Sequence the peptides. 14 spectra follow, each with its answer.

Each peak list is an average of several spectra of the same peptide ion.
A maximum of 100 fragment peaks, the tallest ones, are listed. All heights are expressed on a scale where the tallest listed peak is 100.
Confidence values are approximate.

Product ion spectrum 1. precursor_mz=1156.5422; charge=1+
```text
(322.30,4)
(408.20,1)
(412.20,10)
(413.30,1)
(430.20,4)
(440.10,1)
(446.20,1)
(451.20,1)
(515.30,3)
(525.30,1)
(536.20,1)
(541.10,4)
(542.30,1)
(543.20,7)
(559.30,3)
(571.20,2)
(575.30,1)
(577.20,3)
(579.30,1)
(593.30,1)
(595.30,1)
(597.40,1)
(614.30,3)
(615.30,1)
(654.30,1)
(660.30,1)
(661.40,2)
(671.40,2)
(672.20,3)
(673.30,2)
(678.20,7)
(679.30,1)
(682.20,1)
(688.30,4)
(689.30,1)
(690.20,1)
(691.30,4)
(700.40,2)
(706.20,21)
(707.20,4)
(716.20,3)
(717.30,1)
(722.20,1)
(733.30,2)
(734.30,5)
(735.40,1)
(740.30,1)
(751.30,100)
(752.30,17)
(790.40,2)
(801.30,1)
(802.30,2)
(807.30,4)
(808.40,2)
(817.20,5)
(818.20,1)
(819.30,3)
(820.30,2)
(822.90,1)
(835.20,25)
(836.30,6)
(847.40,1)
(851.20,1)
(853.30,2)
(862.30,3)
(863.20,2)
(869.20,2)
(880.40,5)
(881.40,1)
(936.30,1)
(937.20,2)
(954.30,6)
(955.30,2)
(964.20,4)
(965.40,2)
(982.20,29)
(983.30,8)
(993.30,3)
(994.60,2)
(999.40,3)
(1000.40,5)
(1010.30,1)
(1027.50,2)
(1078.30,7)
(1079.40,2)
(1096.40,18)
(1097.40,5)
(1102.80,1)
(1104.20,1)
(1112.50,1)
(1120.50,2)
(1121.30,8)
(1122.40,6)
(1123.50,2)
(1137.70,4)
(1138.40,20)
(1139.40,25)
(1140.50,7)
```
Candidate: YLEHYEFR
Confidence: secure, 99%
Chemical formula: C55H73N13O15; Theoretical neutral mass: 1155.5349 Da; Explained intensity: 51%
Peaks accounted for: 751.30 y5; 982.20 b7; 1139.40 p-NH3; 835.20 b6; 706.20 b5; 1138.40 p-H2O; 752.30 y5 iso1; 983.30 b7 iso1; 836.30 b6 iso1; 707.20 b5 iso1

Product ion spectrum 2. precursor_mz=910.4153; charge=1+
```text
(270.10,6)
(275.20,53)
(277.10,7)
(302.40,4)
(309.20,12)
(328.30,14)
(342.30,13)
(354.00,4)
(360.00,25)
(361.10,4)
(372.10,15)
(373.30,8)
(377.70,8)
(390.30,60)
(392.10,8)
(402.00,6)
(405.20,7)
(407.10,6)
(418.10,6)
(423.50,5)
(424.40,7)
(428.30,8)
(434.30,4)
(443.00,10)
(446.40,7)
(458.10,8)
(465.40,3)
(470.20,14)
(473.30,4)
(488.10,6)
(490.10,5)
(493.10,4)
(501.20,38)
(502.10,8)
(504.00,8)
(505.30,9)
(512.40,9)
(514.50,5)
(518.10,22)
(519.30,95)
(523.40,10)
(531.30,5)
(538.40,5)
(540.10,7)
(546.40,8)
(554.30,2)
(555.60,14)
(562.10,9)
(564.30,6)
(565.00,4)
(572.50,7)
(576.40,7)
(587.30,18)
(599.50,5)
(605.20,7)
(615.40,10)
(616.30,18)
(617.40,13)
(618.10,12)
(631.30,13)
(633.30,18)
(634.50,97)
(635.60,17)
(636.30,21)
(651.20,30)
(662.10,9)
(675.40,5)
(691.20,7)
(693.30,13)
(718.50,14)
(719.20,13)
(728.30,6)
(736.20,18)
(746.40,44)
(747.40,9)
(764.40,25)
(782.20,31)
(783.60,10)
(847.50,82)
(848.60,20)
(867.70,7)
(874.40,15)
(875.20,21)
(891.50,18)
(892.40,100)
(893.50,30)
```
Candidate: YIDEDGAK
Confidence: secure, 99%
Chemical formula: C39H59N9O16; Theoretical neutral mass: 909.4080 Da; Explained intensity: 42%
Peaks accounted for: 892.40 p-H2O; 634.50 y6; 519.30 y5; 390.30 y4; 275.20 y3; 746.40 b7-H2O; 501.20 y5-H2O; 764.40 b7; 636.30 b5; 616.30 y6-H2O; 635.60 y6 iso1; 693.30 b6; 502.10 y5-H2O iso1

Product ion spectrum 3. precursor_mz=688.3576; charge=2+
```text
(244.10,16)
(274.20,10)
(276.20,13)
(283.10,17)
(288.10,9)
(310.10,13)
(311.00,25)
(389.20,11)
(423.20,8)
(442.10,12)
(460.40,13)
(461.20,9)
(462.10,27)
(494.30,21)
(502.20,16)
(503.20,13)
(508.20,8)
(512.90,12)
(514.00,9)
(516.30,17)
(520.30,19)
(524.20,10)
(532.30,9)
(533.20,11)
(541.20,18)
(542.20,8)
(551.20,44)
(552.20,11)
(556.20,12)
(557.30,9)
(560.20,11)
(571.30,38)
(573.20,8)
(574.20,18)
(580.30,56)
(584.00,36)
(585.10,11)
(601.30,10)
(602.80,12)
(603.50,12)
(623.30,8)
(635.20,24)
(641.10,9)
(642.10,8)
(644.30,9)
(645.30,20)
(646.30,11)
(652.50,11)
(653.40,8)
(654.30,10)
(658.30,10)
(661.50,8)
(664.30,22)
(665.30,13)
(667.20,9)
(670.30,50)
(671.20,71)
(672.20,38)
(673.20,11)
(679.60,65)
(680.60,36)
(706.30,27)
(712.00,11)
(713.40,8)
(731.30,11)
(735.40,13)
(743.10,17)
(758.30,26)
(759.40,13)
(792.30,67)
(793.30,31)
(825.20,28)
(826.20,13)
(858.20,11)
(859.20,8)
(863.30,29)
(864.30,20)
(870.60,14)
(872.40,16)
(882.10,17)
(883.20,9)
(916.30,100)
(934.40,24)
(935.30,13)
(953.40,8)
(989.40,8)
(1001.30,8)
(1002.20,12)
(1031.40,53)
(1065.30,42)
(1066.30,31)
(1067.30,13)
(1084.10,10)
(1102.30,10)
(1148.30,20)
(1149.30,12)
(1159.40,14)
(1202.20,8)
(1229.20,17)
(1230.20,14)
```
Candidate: YFMAAGAIGALYK
Confidence: secure, 99%
Chemical formula: C66H98N14O16S; Theoretical neutral mass: 1374.7006 Da; Explained intensity: 28%
Peaks accounted for: 792.30 y8; 679.60 p-H2O^2+; 551.20 y5; 1065.30 y11; 584.00 b5; 793.30 y8 iso1; 863.30 y9; 825.20 b8; 311.00 b2; 934.40 y10; 664.30 y6; 310.10 y2; 735.40 y7; 826.20 b8 iso1; 442.10 b3; 585.10 b5 iso1; 533.20 y5-H2O or y11^2+; 552.20 y5 iso1; 641.10 b6; 953.40 b10; 423.20 y3; 623.30 b6-H2O

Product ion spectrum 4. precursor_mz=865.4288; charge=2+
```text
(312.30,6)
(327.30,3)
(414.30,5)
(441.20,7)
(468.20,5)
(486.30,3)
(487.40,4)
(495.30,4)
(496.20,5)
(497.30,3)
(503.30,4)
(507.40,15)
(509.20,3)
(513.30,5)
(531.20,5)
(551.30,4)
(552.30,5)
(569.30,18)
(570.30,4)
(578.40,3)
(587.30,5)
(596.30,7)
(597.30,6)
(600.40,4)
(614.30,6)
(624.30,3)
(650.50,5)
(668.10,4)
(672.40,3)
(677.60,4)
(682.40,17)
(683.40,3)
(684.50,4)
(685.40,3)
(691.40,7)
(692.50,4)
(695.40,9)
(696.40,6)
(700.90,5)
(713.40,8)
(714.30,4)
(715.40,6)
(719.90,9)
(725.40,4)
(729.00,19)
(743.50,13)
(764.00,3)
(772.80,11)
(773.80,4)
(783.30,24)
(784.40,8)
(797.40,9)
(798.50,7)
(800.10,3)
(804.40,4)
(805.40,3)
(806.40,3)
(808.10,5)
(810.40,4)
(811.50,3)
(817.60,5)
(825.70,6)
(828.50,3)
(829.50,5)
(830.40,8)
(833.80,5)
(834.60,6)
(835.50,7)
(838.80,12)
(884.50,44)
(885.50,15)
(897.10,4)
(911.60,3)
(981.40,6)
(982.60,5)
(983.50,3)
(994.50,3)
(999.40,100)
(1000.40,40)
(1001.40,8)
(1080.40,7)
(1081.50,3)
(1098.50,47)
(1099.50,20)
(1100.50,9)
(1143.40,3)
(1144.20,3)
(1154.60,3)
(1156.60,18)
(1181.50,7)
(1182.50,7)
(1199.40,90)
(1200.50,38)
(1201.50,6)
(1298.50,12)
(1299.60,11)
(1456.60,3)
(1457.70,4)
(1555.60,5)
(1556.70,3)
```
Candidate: WSGTVTVDTTIQEHR
Confidence: secure, 99%
Chemical formula: C74H116N22O26; Theoretical neutral mass: 1728.8431 Da; Explained intensity: 64%
Peaks accounted for: 999.40 y8; 1199.40 y10; 1098.50 y9; 884.50 y7; 1000.40 y8 iso1; 1200.50 y10 iso1; 783.30 y6; 1099.50 y9 iso1; 729.00 y13^2+; 569.30 y4; 682.40 y5; 885.50 y7 iso1; 1298.50 y11; 772.80 y14^2+; 1299.60 y11 iso1; 719.90 y13-H2O^2+; 713.40 b7-H2O; 784.40 y6 iso1; 441.20 y3; 1080.40 y9-H2O; 1181.50 y10-H2O; 312.30 y2; 614.30 b6-H2O; 981.40 y8-H2O; 531.20 b5; 1555.60 b14; 513.30 b5-H2O; 570.30 y4 iso1; 714.30 b7-H2O iso1; 503.30 a5; 551.30 y4-H2O; 1457.70 y13 iso1; 1456.60 y13; 683.40 y5 iso1; 1556.70 b14 iso1

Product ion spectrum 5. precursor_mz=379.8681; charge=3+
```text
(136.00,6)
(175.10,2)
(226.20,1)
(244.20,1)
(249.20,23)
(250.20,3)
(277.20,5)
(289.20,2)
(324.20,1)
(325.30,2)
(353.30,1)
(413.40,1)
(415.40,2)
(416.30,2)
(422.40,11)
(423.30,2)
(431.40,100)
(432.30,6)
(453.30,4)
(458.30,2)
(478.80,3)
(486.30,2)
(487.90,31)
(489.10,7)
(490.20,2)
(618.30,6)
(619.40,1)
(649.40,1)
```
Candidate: YIDKELSNR
Confidence: secure, 99%
Chemical formula: C49H80N14O17; Theoretical neutral mass: 1136.5826 Da; Explained intensity: 79%
Peaks accounted for: 431.40 y7^2+; 487.90 y8^2+; 249.20 a2; 422.40 y7-H2O^2+; 618.30 y5; 277.20 b2; 478.80 y8-H2O^2+; 325.30 b5^2+; 619.40 y5 iso1

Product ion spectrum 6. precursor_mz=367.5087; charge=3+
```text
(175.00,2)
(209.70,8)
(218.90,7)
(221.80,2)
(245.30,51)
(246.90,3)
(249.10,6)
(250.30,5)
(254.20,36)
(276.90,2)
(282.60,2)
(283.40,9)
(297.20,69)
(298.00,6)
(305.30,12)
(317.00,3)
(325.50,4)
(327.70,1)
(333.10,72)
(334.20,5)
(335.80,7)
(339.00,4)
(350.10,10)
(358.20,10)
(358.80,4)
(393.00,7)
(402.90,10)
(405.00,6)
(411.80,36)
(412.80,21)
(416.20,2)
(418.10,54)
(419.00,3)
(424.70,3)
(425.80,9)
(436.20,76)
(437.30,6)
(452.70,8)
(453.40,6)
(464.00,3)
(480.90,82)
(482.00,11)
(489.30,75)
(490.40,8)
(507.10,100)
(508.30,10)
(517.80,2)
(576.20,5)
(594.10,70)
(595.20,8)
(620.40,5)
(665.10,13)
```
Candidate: YADMLAMSAK
Confidence: secure, 99%
Chemical formula: C47H77N11O15S2; Theoretical neutral mass: 1099.5042 Da; Explained intensity: 50%
Peaks accounted for: 507.10 y5; 480.90 b4; 436.20 y4; 333.10 b6^2+; 594.10 b5; 254.20 y5^2+; 665.10 b6; 482.00 b4 iso1; 350.10 b3; 508.30 y5 iso1; 595.20 b5 iso1; 437.30 y4 iso1

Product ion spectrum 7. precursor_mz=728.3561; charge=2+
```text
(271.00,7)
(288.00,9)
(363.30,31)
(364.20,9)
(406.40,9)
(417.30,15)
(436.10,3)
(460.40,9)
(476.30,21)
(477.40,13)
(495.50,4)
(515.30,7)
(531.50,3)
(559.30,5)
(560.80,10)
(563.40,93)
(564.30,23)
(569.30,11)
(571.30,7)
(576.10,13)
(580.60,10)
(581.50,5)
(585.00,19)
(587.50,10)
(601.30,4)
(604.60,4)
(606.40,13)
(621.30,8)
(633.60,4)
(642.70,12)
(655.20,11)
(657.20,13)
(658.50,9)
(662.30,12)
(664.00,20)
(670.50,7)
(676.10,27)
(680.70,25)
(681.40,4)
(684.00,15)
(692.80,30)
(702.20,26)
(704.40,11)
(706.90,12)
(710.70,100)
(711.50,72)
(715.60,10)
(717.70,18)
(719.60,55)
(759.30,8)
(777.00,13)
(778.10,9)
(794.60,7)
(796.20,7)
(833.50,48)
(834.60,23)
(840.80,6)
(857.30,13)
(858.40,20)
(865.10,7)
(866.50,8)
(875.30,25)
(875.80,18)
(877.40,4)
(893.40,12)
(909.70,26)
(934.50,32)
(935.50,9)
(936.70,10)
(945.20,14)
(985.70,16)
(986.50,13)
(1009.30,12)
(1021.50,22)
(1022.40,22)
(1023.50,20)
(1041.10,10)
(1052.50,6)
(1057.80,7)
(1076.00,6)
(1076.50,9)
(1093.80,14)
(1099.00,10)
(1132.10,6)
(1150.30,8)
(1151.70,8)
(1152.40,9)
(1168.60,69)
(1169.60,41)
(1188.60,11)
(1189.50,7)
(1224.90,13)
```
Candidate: WTFSTNGVSIMGR
Confidence: secure, 99%
Chemical formula: C64H98N18O19S; Theoretical neutral mass: 1454.6976 Da; Explained intensity: 35%
Peaks accounted for: 563.40 y5; 1168.60 y11; 719.60 p-H2O^2+; 833.50 y8; 1169.60 y11 iso1; 934.50 y9; 363.30 y3; 564.30 y5 iso1; 834.60 y8 iso1; 1021.50 y10; 476.30 y4; 585.00 y11^2+; 417.30 b3-H2O or y8^2+; 662.30 y6; 893.40 b8; 935.50 y9 iso1; 364.20 y3 iso1

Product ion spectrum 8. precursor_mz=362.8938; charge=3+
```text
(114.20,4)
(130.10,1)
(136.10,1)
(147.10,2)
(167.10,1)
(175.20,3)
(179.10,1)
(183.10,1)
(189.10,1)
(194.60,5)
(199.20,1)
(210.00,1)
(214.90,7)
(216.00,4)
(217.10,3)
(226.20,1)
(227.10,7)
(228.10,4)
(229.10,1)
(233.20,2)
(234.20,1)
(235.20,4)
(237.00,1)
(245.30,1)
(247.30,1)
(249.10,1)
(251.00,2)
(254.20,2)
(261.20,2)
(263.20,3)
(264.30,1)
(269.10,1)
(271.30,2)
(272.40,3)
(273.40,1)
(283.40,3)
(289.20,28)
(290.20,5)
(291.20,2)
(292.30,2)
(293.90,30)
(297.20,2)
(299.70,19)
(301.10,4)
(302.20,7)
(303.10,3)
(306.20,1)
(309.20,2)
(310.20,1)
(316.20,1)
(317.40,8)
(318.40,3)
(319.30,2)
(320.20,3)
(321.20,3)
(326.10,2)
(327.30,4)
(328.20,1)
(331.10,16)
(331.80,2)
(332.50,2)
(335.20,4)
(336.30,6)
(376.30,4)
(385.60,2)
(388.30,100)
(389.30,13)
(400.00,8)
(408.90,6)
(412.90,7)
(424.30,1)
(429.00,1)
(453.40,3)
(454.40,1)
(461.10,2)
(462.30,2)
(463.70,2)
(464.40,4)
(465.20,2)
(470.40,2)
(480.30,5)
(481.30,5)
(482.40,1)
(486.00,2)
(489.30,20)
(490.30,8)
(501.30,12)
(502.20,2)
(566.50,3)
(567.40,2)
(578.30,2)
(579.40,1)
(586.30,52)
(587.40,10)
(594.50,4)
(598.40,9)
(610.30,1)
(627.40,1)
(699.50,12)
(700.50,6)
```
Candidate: YVILPLVNR
Confidence: secure, 99%
Chemical formula: C52H87N13O12; Theoretical neutral mass: 1085.6597 Da; Explained intensity: 62%
Peaks accounted for: 388.30 y3; 586.30 b5; 293.90 b5^2+; 289.20 y2; 489.30 b4; 299.70 y5^2+; 389.30 y3 iso1; 699.50 b6; 501.30 y4; 587.40 b5 iso1; 598.40 y5; 490.30 b4 iso1; 400.00 b7^2+; 412.90 y7^2+; 700.50 b6 iso1; 235.20 a2; 376.30 b3; 263.20 b2; 175.20 y1; 502.20 y4 iso1

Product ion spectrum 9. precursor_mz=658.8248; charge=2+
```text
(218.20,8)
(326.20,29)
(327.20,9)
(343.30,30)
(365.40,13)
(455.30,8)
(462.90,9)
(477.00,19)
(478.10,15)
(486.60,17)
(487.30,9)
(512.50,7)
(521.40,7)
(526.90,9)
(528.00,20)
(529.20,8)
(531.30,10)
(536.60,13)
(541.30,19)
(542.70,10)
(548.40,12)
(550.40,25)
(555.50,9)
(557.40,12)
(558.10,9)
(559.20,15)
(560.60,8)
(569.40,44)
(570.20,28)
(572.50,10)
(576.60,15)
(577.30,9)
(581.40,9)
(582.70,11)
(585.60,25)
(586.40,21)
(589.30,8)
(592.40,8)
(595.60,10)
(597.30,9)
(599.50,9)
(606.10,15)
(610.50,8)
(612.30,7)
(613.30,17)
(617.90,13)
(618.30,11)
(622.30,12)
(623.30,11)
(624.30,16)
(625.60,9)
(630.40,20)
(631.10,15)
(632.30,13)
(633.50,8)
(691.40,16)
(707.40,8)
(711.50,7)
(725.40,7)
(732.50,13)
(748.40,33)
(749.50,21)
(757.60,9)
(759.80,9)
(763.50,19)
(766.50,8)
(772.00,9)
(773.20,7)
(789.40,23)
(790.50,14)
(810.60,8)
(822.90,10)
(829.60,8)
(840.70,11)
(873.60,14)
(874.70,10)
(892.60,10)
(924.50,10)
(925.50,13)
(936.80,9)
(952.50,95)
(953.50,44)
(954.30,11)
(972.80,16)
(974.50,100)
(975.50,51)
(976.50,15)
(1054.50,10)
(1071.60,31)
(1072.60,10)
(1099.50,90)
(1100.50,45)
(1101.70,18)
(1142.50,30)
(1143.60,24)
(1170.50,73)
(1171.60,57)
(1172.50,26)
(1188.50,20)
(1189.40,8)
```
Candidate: WRPEYGYFAK
Confidence: secure, 99%
Chemical formula: C65H85N15O15; Theoretical neutral mass: 1315.6350 Da; Explained intensity: 43%
Peaks accounted for: 974.50 y8; 952.50 b7; 1099.50 b8; 1170.50 b9; 1171.60 b9 iso1; 975.50 y8 iso1; 1100.50 b8 iso1; 569.40 b4; 953.50 b7 iso1; 748.40 y6; 343.30 b2; 326.20 b2-NH3; 789.40 b6; 541.30 a4; 790.50 b6 iso1; 365.40 y3; 732.50 b5; 218.20 y2

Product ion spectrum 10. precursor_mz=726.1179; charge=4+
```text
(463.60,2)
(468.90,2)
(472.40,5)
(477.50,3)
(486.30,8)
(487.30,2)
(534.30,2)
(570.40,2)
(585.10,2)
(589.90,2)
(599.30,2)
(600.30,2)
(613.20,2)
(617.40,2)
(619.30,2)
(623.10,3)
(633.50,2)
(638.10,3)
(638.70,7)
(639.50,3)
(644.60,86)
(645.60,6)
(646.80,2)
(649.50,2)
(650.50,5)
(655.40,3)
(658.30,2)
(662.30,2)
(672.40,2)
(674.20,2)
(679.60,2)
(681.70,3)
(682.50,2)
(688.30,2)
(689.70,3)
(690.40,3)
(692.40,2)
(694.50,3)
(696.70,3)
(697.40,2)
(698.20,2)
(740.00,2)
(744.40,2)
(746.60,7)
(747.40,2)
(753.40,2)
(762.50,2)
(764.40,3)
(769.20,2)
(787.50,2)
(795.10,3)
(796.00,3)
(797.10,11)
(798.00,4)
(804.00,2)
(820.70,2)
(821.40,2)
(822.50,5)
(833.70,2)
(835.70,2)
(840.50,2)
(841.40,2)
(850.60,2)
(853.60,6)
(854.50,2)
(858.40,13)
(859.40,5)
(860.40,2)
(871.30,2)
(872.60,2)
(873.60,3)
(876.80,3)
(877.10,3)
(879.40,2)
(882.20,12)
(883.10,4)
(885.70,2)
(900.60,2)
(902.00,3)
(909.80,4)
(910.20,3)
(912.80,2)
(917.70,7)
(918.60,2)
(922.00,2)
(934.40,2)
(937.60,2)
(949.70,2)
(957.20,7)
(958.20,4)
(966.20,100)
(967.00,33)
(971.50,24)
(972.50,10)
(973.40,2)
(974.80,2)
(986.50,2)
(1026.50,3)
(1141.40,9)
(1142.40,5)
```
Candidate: YHSLVGSNIPAGLTINAHFNGM[+15.9949]VM[+15.9949]AVR
Confidence: secure, 98%
Chemical formula: C127H201N37O37S2; Theoretical neutral mass: 2900.4426 Da; Explained intensity: 48%
Peaks accounted for: 966.20 y18^2+; 644.60 y18^3+; 971.50 b9; 858.40 b8; 882.20 y16^2+; 797.10 y14^2+; 972.50 b9 iso1; 859.40 b8 iso1; 744.40 b7

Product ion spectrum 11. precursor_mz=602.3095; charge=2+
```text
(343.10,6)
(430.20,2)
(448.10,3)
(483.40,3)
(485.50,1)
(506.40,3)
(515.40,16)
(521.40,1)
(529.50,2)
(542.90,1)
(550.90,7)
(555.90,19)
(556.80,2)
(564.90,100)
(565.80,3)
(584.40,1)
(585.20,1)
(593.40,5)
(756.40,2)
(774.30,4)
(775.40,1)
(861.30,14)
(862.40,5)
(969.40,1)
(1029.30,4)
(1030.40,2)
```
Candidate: YAGRPASASPAVG
Confidence: secure, 99%
Chemical formula: C52H82N16O17; Theoretical neutral mass: 1202.6044 Da; Explained intensity: 86%
Peaks accounted for: 564.90 b12^2+; 555.90 b12-H2O^2+; 515.40 b11^2+; 861.30 b9; 343.10 y4; 862.40 b9 iso1; 593.40 p-H2O^2+; 1029.30 b11; 774.30 b8; 448.10 b4; 1030.40 b11 iso1; 775.40 b8 iso1

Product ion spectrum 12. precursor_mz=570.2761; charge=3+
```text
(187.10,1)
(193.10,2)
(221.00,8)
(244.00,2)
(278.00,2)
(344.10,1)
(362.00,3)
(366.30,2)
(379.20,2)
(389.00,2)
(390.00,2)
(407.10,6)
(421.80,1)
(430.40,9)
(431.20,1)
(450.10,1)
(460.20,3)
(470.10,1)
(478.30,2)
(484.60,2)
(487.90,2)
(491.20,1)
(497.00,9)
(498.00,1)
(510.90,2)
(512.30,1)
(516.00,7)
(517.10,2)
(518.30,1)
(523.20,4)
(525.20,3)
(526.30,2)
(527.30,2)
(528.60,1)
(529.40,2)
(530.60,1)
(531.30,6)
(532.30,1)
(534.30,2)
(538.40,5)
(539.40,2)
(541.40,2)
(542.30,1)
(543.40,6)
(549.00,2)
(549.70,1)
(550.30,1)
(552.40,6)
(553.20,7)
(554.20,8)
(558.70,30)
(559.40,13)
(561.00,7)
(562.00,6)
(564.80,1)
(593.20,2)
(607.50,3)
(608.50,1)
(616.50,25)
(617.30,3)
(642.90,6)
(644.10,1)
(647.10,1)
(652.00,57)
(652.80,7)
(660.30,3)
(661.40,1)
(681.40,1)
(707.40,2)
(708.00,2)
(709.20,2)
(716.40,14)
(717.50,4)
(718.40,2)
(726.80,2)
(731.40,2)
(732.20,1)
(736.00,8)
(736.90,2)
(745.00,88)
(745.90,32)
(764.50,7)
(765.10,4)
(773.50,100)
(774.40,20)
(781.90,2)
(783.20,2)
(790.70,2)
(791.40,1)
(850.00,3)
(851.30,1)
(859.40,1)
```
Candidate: YGGEADAADKAEAANKK
Confidence: secure, 99%
Chemical formula: C71H113N21O28; Theoretical neutral mass: 1707.8064 Da; Explained intensity: 62%
Peaks accounted for: 773.50 y16^2+; 745.00 y15^2+; 652.00 y13^2+; 558.70 y11^2+; 616.50 y12^2+ or b13-H2O^2+; 716.40 y14^2+; 497.00 y15^3+; 430.40 y8^2+; 736.00 y15-H2O^2+; 221.00 b2; 531.30 y5; 407.10 b4; 523.20 y10^2+; 660.30 y6; 525.20 b11^2+; 278.00 b3; 781.90 b16^2+; 487.90 y9^2+; 478.30 b5; 731.40 y7; 593.20 b6; 532.30 y5 iso1; 661.40 y6 iso1

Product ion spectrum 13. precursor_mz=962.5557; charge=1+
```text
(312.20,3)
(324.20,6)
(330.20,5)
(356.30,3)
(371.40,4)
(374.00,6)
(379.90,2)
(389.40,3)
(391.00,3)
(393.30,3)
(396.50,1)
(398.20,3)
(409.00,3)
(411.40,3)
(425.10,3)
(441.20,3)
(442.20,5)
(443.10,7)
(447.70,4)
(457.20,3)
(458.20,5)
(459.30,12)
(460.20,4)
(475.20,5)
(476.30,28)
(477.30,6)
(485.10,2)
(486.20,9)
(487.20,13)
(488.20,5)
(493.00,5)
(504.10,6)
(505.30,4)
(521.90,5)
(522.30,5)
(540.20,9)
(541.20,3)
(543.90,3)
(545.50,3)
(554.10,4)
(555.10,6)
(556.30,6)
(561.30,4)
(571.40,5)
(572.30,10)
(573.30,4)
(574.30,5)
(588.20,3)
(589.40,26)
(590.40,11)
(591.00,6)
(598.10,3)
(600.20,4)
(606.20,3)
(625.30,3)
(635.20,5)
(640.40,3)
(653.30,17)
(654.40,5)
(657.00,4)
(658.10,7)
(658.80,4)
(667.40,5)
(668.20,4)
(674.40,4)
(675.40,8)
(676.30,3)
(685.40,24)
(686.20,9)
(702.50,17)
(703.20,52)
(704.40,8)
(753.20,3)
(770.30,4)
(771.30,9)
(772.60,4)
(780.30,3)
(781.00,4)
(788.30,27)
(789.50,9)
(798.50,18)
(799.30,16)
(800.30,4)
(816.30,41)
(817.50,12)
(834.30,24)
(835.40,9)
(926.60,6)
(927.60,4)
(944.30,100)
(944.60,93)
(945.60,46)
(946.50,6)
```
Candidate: YPLISELK
Confidence: secure, 99%
Chemical formula: C46H75N9O13; Theoretical neutral mass: 961.5484 Da; Explained intensity: 40%
Peaks accounted for: 944.30 p-H2O; 703.20 b6; 816.30 b7; 476.30 y4; 788.30 a7; 589.40 y5; 685.40 b6-H2O or y6-NH3; 798.50 b7-H2O; 702.50 y6; 487.20 b4; 590.40 y5 iso1; 675.40 a6; 477.30 y4 iso1; 488.20 b4 iso1

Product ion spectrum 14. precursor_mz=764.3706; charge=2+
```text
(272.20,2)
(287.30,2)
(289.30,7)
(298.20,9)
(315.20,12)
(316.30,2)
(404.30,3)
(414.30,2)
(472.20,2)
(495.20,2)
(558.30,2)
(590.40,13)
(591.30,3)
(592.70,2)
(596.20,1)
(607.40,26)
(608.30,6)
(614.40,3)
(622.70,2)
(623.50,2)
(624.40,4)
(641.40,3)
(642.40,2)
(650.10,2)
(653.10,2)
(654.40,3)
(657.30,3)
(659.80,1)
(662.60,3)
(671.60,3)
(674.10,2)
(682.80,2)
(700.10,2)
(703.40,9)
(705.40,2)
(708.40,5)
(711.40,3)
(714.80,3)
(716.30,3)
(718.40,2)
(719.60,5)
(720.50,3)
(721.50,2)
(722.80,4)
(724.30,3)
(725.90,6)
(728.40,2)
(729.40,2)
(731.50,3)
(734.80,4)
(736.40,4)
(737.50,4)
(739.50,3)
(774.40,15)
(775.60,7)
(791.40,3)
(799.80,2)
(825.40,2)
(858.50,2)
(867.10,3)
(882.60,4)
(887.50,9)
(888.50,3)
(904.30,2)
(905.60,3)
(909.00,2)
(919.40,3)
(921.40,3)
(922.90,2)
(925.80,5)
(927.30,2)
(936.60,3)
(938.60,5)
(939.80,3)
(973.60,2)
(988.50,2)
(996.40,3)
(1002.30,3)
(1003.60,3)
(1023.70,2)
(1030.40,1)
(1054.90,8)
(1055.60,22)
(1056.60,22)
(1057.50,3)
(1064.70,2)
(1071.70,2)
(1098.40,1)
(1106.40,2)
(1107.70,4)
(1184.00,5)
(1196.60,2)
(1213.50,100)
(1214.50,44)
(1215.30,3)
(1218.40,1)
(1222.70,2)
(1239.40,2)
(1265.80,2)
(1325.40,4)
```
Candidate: WQPNDIAIWDNR
Confidence: secure, 99%
Chemical formula: C69H98N20O20; Theoretical neutral mass: 1526.7266 Da; Explained intensity: 54%
Peaks accounted for: 1213.50 y10; 1214.50 y10 iso1; 607.40 y10^2+; 774.40 y6; 590.40 y4; 315.20 b2; 298.20 b2-NH3; 887.50 y7; 703.40 y5; 775.60 y6 iso1; 289.30 y2; 938.60 b8; 736.40 b6-H2O; 624.40 b5-NH3; 1107.70 b9-NH3; 404.30 y3; 591.30 y4 iso1; 888.50 y7 iso1; 641.40 b5; 921.40 b8-NH3; 1196.60 y10-NH3; 272.20 y2-NH3; 1222.70 b10-NH3

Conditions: The sample comes from Escherichia coli. Which fragmentation method? CID. Low-resolution MS/MS; allow 0.5 m/z on fragment masses.